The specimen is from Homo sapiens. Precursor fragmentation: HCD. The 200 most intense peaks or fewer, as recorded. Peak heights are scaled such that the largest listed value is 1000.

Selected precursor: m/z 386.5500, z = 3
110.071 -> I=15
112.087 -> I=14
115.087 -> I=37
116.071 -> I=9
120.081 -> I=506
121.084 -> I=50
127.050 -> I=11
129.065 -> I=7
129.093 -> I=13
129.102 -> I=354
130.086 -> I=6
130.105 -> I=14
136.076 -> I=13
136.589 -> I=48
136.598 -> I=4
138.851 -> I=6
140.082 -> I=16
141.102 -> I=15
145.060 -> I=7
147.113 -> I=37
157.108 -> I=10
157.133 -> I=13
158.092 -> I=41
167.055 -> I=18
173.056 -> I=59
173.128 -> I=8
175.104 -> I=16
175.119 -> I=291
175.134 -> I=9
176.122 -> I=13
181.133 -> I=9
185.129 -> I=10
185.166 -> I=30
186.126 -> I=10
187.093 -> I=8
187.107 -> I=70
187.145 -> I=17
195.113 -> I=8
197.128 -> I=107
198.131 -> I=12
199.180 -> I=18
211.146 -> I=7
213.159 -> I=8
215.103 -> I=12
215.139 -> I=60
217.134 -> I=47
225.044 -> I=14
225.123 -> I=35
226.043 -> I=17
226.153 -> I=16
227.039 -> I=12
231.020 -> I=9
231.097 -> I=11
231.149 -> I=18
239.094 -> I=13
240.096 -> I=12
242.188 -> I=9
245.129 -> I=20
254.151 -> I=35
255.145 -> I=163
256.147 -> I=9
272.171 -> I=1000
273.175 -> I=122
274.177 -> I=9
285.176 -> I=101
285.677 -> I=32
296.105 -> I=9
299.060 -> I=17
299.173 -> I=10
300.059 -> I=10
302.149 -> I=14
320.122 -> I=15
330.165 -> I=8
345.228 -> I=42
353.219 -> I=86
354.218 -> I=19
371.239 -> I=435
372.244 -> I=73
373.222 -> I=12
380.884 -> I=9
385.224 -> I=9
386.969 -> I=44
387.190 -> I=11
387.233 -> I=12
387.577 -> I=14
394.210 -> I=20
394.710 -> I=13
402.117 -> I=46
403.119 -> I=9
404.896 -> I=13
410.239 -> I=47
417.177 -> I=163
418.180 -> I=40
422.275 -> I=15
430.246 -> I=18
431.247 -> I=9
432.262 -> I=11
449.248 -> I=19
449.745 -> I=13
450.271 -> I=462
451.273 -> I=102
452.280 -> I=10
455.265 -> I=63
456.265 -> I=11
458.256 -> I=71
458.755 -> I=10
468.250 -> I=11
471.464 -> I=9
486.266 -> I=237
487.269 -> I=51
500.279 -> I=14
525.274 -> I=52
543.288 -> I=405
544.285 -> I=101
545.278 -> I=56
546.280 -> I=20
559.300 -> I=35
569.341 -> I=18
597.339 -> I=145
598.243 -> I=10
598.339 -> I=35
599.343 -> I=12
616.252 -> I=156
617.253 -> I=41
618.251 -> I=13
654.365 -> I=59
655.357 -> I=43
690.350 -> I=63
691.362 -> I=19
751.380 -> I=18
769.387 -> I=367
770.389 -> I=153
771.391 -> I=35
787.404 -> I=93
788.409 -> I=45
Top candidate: Q[+0.9840]LKPFGDVPR, strong
Calculated monoisotopic mass: 1156.6241 Da | Intensity explained: 75% | Order not shown by the fragments: Q1-L2, K3-P4
Peak assignments: 272.171 y2, 120.081 Imm-F, 450.271 b4-H2O, 371.239 y3, 543.288 y5, 769.387 b7-H2O, 175.119 y1, 486.266 y4, 417.177 int. PFGD, 255.145 y2-NH3, 770.389 b7-H2O isotope, 597.339 b5-H2O, 273.175 y2 isotope, 197.128 int. VP, 451.273 b4-H2O isotope, 787.404 b7, 353.219 b3-H2O, 372.244 y3 isotope, 458.256 y8(2+), 187.107 int. DV-CO, 690.350 y6, 215.139 a2, 654.365 b6-H2O, 173.056 int. GD, 525.274 y5-H2O, 487.269 y4 isotope, 121.084 Imm-F isotope, 136.589 y2(2+), 217.134 int. PF-CO, 788.409 b7 isotope, 158.092 y1-NH3, 418.180 int. PFGD isotope, 771.391 b7-H2O 2nd isotope, 598.339 b5-H2O isotope, 225.123 b2-H2O, 245.129 int. PF, 449.248 y8-H2O(2+), 430.246 int. KPFG, 226.153 int. KP, 320.122 int. FGD, 302.149 int. PFG, 112.087 Imm-R-NH3, 449.745 y8-H2O(2+) isotope, 176.122 y1 isotope, 373.222 int. KPF, 215.103 int. DV, 198.131 int. VP isotope, 599.343 b5-H2O 2nd isotope, 186.126 y3(2+), 157.108 y1-H2O, 299.173 b5-H2O(2+), 458.755 y8(2+) isotope, 452.280 b4-H2O 2nd isotope, 242.188 int. LK, 256.147 y2-NH3 isotope, 431.247 int. KPFG isotope, 274.177 y2 2nd isotope, 145.060 int. GD-CO